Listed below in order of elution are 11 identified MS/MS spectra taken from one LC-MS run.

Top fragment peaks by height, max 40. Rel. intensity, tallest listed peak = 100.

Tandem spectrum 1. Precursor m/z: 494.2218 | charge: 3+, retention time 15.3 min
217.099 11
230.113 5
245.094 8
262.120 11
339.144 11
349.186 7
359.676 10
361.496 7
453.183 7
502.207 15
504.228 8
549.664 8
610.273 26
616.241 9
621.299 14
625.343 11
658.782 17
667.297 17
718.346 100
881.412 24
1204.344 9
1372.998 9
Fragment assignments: y3+ +SSR at 349.186 | y6+ +GSQ at 621.299 | y7+ +P at 718.346 | y7++ at 359.676 | y8+ +Y at 881.412 | y12++ at 610.273 | y13++ +N at 667.297 | b2+ +FN at 262.120 | y13-NH3++ at 658.782 | b2-NH3+ at 245.094 | SGGH internal at 339.144
Call: FNSGGHYPGSQSSR
How sure: 90%

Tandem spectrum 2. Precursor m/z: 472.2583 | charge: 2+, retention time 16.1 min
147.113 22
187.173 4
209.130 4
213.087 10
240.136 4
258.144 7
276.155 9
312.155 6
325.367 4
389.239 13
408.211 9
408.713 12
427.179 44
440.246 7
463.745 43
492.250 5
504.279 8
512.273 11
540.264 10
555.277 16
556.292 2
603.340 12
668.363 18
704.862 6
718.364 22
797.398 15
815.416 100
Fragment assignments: y1+ +K at 147.113 | y2+ +E at 276.155 | y3+ +I at 389.239 | y5+ +VD at 603.340 | y6+ +D at 718.364 | y7+ +P at 815.416 | y7++ at 408.211 | b4+ at 440.246 | b5+ +D at 555.277 | b6+ +I at 668.363 | b7+ +E at 797.398 | y2-H2O+ at 258.144 | b2-NH3+ at 209.130 | prec-NH3++ at 463.745 | PD internal at 213.087 | PDV internal at 312.155 | PDVD internal at 427.179 | PDVDI internal at 540.264
Call: KPDVDIEK
How sure: 99%

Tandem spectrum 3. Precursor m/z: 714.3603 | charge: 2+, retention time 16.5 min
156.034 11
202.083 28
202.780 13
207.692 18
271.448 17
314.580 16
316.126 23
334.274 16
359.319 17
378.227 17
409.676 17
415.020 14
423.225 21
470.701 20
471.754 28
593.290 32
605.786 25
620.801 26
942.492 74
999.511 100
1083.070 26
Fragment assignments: y7++ at 423.225 | y8+ +P at 942.492 | y8++ at 471.754 | y9+ +G at 999.511 | b2+ +SN at 202.083 | b3+ +N at 316.126
Call: SNNIGPPPPNQHR
How sure: 90%

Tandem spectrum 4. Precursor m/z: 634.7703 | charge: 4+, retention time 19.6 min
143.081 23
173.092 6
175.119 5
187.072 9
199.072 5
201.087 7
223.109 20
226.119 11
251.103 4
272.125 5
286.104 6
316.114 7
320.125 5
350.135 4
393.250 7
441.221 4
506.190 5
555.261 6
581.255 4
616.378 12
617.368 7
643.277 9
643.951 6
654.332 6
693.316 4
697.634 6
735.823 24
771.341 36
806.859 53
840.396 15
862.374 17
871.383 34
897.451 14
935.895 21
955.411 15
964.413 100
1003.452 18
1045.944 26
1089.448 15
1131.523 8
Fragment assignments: y1+ +R at 175.119 | y3+ +HE at 441.221 | y4+ +N at 555.261 | y5+ +V at 654.332 | y7+ +GE at 840.396 | y8+ +Y at 1003.452 | y9+ +Q at 1131.523 | y12++ +SDH at 735.823 | y13++ +A at 771.341 | y14++ +A at 806.859 | y15++ +E at 871.383 | y15+++ at 581.255 | y16++ +E at 935.895 | y17++ +G at 964.413 | y17+++ at 643.277 | y18++ +Y at 1045.944 | y18+++ at 697.634 | b2+ +AA at 143.081 | b3+ +E at 272.125 | y15-H2O++ at 862.374 | y17-H2O++ at 955.411 | AE-CO internal at 173.092 | GE internal at 187.072 | AE internal at 201.087 | SY-CO internal at 223.109 | SY internal at 251.103 | GEE internal at 316.114 | YGE internal at 350.135
Call: AAESSYGEEAASDHQYGEVNHER
How sure: 99%

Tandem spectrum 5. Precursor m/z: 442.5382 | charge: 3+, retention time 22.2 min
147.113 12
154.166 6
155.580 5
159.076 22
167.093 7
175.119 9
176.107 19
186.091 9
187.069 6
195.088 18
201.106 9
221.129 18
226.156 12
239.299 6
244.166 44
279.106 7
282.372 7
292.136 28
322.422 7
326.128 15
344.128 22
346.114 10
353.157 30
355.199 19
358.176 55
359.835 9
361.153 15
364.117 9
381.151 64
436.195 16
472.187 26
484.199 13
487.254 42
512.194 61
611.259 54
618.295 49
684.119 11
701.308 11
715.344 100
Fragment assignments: y1+ +K at 147.113 | y2+ +P at 244.166 | y4+ +DQ at 487.254 | y5+ +M at 618.295 | y6+ +P at 715.344 | y6++ at 358.176 | b2+ +DA at 187.069 | b4+ +GH at 381.151 | b5+ +M at 512.194 | b6+ +V at 611.259 | y2-H2O+ at 226.156 | y3-NH3+ at 355.199 | a2+ at 159.076 | a4+ at 353.157 | a5+ at 484.199 | GH-CO internal at 167.093 | GH internal at 195.088 | GHM internal at 326.128 | PMD internal at 344.128 | PMDQ internal at 472.187
Call: DAGHMVPMDQPK
How sure: 99%

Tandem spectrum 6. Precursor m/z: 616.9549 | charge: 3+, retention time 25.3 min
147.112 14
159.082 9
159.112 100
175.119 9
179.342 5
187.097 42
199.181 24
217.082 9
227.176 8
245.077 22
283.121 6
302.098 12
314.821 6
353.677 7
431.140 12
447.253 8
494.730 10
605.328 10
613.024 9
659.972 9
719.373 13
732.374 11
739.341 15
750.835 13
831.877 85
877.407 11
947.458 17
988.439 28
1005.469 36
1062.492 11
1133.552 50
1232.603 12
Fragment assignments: y1+ +K at 147.112 | y4+ +GDK at 447.253 | y6+ +AS at 605.328 | y7+ +N at 719.373 | y10+ +DDL at 1062.492 | y11+ +A at 1133.552 | y12+ +V at 1232.603 | y16++ at 831.877 | a2+ at 159.112 | ED-CO internal at 217.082 | ED internal at 245.077 | GED internal at 302.098 | GEDE internal at 431.140
Call: SVGEDEVADDLNASGDKK
How sure: 90%

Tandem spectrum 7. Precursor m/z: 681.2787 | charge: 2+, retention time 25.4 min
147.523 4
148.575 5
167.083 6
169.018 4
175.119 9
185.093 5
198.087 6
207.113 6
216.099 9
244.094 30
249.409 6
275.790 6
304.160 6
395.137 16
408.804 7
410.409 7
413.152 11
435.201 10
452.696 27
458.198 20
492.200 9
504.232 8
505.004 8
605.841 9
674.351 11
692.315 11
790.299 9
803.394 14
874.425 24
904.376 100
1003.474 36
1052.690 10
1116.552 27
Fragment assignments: y1+ +R at 175.119 | y2+ +E at 304.160 | y3+ +M at 435.201 | y5+ +QE at 692.315 | y7+ +PD at 904.376 | y7++ at 452.696 | y6-NH3+ at 790.299
Call: (-17.03)-QMTNPDQEMER
How sure: 99%
Likely interfering peptide: DQIEAEDAEIAR, 2+, precursor 680.32. Ions: b2+ at 244.094 | y6+ at 674.351 | y7+ at 803.394 | y8+ at 874.425 | y9+ at 1003.474 | y10+ at 1116.552

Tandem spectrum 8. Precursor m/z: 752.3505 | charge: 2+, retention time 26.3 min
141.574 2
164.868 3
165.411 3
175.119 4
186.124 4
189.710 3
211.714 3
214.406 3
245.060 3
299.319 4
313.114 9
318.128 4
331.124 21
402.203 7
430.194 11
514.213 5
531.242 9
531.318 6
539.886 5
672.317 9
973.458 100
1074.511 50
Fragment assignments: y1+ +R at 175.119 | y5+ at 531.318 | y9+ at 973.458 | y10+ +T at 1074.511 | b3+ +DTN at 331.124 | b4+ +V at 430.194 | b5+ +T at 531.242 | b3-H2O+ at 313.114 | b5-NH3+ at 514.213
Call: DTNVTPDDDVSGIR
How sure: 90%

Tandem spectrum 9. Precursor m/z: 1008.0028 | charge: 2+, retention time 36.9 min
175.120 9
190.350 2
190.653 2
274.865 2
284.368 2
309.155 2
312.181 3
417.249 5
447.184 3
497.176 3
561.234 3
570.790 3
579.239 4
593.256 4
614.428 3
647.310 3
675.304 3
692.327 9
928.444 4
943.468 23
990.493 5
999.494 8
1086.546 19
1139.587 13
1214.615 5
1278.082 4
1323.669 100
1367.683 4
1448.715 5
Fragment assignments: y1+ +R at 175.120 | y2+ +H at 312.181 | y7+ at 943.468 | y9+ +PV at 1139.587 | y11+ +PS at 1323.669 | b5+ at 579.239 | b6+ +L at 692.327 | b4-H2O+ at 447.184 | b5-H2O+ at 561.234 | b6-NH3+ at 675.304 | prec-NH3++ at 999.494
Call: VDYSNLPSPVPYEELHR
How sure: 90%

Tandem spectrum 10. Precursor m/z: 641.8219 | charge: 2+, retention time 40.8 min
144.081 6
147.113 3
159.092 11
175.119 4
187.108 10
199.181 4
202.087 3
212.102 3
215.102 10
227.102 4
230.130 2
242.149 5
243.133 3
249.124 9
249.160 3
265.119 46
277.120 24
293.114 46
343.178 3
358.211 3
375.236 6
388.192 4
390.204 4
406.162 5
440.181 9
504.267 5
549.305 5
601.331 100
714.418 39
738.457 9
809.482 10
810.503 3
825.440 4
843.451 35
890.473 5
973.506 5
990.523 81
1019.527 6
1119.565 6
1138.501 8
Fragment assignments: y1+ +R at 175.119 | y3+ +LS at 375.236 | y5+ +PE at 601.331 | y6+ +L at 714.418 | y7+ +E at 843.451 | y8+ +F at 990.523 | y9+ +E at 1119.565 | b2+ +YE at 293.114 | b3+ +F at 440.181 | y3-NH3+ at 358.211 | y7-H2O+ at 825.440 | y8-NH3+ at 973.506 | a2+ at 265.119 | PE internal at 227.102 | EL internal at 243.133 | EF-CO internal at 249.124 | EF internal at 277.120 | FEL internal at 390.204 | EFE internal at 406.162
Call: YEFELPELSR
How sure: 99%

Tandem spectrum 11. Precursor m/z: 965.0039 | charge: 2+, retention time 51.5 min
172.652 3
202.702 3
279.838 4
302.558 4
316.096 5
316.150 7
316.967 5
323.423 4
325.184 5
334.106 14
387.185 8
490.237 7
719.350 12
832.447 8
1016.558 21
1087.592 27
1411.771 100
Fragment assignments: y7+ at 719.350 | y10+ +ALI at 1016.558 | y11+ +A at 1087.592 | y14+ +PNL at 1411.771 | b3+ +MSD at 334.106 | b3-H2O+ at 316.096 | SDI internal at 316.150 | PNL internal at 325.184 | SDIA internal at 387.185
Call: MSDIAPNLAALIGEMVGAR
How sure: 90%

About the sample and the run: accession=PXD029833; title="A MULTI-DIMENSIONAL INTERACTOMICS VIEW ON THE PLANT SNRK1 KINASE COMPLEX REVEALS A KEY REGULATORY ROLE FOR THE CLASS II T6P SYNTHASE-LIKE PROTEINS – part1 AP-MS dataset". This sample is of Arabidopsis thaliana origin. The study maps the protein interaction landscape of the plant SnRK1 kinase complex in Arabidopsis. This part holds affinity purification–mass spectrometry runs of GSrhino-tagged SnRK1 subunits and interactors, expressed in cell cultures or seedlings, with some experiments using DSP cross-linking or digitonin. Enzymatic digestion was performed using trypsin.